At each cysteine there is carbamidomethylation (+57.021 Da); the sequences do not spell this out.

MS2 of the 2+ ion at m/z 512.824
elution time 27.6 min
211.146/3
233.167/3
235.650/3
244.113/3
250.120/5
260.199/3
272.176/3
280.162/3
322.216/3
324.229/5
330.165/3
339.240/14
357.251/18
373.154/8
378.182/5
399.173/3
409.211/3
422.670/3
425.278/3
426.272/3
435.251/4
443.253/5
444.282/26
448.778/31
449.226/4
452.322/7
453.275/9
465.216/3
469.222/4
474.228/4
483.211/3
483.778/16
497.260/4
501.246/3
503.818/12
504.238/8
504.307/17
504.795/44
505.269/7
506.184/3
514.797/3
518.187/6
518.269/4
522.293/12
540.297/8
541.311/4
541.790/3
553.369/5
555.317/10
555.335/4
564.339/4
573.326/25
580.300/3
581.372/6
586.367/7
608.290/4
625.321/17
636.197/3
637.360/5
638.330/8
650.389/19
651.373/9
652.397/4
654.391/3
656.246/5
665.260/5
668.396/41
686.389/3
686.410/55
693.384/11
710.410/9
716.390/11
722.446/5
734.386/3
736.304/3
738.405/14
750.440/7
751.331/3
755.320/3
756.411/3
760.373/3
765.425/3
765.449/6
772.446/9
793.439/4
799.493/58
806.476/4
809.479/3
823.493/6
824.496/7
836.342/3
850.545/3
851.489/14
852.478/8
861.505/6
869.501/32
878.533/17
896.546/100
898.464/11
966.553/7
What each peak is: y2 = 260.199 | y3 = 357.251 | y4 = 444.282 | y5 = 573.326 | y6 = 686.410 | y7 = 799.493 | y8 = 896.546 | y8^2+ = 448.778 | b3 = 339.240 | b4 = 452.322 | b5 = 581.372 | b6 = 668.396 | b7 = 765.449 | b8 = 878.533 | y4-H2O = 426.272 | y5-H2O = 555.317 | b3-NH3 = 322.216 | b5-NH3 = 564.339 | b6-H2O = 650.389 | b6-NH3 = 651.373 | b8-NH3 = 861.505 | a5 = 553.369 | a8 = 850.545 | precursor-H2O^2+ = 503.818 | precursor-NH3^2+ = 504.307 | int PI = 211.146 | int PII = 324.229 | int IES = 330.165 | int IIES = 443.253 | int PIIE = 453.275 | int PIIESP = 637.360
Proposed sequence: KPIIESPLK, almost certain
Mods: none
Calculated monoisotopic mass: 1023.6328 Da
Intensity explained: 55%
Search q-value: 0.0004
Precursor neutral mass: 1023.633 Da
Stretches of unproven order: none

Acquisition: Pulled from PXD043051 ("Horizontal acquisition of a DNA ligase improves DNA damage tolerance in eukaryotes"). Source species: Adineta vaga. Peptides were generated by digestion with trypsin. These spectra were measured on timsTOF Pro.